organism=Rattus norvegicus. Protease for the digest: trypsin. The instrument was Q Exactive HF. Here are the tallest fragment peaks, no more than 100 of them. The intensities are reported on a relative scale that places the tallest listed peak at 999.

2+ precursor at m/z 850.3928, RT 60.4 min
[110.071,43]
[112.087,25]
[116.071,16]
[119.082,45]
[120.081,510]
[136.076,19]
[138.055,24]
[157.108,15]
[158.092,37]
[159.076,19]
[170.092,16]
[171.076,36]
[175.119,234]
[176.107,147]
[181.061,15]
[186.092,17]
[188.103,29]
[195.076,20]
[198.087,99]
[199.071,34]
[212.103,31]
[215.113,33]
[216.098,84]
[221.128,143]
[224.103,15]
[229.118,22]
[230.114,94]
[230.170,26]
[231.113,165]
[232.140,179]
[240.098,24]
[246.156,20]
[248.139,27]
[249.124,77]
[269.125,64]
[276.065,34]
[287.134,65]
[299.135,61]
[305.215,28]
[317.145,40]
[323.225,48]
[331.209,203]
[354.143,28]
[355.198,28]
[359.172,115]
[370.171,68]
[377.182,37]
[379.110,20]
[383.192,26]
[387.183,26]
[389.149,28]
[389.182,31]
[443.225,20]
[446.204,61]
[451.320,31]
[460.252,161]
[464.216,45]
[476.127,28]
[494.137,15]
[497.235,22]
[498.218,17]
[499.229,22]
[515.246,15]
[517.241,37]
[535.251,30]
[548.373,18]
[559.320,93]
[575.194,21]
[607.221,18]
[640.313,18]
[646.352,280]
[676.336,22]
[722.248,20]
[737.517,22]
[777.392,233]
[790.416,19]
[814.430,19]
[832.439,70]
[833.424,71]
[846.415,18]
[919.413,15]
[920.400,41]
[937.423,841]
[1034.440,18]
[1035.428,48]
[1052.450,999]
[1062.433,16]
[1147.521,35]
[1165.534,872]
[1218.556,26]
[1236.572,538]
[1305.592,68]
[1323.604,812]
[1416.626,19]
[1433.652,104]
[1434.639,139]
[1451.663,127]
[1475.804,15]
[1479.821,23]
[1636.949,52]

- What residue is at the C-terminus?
  Arginine, symbol R.

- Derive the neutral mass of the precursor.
  Take the m/z, subtract 1.00728, multiply what remains by 2, and you get 1698.771 Da.

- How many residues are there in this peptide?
  Residue count: 15.

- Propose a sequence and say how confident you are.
  FTQSALDC(+57.02)MSVEVGR 0.99

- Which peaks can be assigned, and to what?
  immonium R-NH3 at 112.087, immonium F at 120.081, y1-H2O at 157.108, y1-NH3 at 158.092, internal-SA at 159.076, y1 at 175.119, internal-QS-CO at 188.103, internal-QS-H2O at 198.087, internal-TQ-H2O at 212.103, y2-NH3 at 215.113, internal-QS at 216.098, a2 at 221.128, internal-LD at 229.118, internal-TQ at 230.114, b2-H2O at 231.113, y2 at 232.140, b2 at 249.124, internal-QSA-H2O at 269.125, internal-DC(+57.02) at 276.065, internal-QSA at 287.134, internal-TQS-H2O at 299.135, internal-TQS at 317.145, y3 at 331.209, b3-H2O at 359.172, b3 at 377.182, internal-C(+57.02)MS at 379.110, internal-LDC(+57.02) at 389.149, y4-NH3 at 443.225, b4-H2O at 446.204, y4 at 460.252, b4 at 464.216, internal-DC(+57.02)MS at 494.137, b5-H2O at 517.241, b5 at 535.251, y5 at 559.320, y6 at 646.352, y7 at 777.392, y8-H2O at 919.413, y8-NH3 at 920.400, y8 at 937.423, y9-H2O at 1034.440, y9-NH3 at 1035.428, y9 at 1052.450, y10-H2O at 1147.521, y10 at 1165.534, y11-H2O at 1218.556, y11 at 1236.572, y12-H2O at 1305.592, y12 at 1323.604, y13-H2O at 1433.652, y13-NH3 at 1434.639, y13 at 1451.663

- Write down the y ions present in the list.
  y1, y2, y3, y4, y5, y6, y7, y8, y9, y10, y11, y12 and y13.

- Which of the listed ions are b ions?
  b2, b3, b4 and b5.

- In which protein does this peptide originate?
  Dynactin subunit 1 (Dctn1, P28023), residues 751 to 765; the same sequence is also encoded elsewhere (other genes: 1).